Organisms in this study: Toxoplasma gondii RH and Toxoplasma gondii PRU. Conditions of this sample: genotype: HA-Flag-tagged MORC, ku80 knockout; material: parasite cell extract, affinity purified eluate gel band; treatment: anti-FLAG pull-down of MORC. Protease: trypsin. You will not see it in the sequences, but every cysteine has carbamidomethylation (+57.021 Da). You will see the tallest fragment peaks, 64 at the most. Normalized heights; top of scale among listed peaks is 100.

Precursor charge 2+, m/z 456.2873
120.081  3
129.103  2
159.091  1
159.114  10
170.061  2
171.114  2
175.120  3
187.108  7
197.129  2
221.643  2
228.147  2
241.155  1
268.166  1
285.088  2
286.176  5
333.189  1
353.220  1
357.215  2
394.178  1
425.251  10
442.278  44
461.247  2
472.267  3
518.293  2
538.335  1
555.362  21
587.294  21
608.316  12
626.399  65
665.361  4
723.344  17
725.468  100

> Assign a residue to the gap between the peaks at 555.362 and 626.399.
Subtraction gives 71.037, which matches the residue mass of alanine (A) (71.037).

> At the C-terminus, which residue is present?
Arginine (R)

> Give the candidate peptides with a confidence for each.
SVVALPVAR, probability 0.99

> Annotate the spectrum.
a2 (159.114), internal VA (171.114), y1 (175.120), b2 (187.108), internal PV (197.129), y4++ (221.643), y2-H2O (228.147), b3-H2O (268.166), b3 (286.176), b4 (357.215), y4-NH3 (425.251), y4 (442.278), y5-NH3 (538.335), y5 (555.362), y6 (626.399), y7 (725.468)

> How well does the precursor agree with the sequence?
theoretical_mz=456.2873; error=+0.1 ppm.

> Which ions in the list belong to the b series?
b2, b3 and b4.

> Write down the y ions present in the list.
y1, y4, y5, y6 and y7.

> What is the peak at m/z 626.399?
You are looking at y6 at m/z 626.399, which corresponds to the last 6 residues (ALPVAR), charge 1+.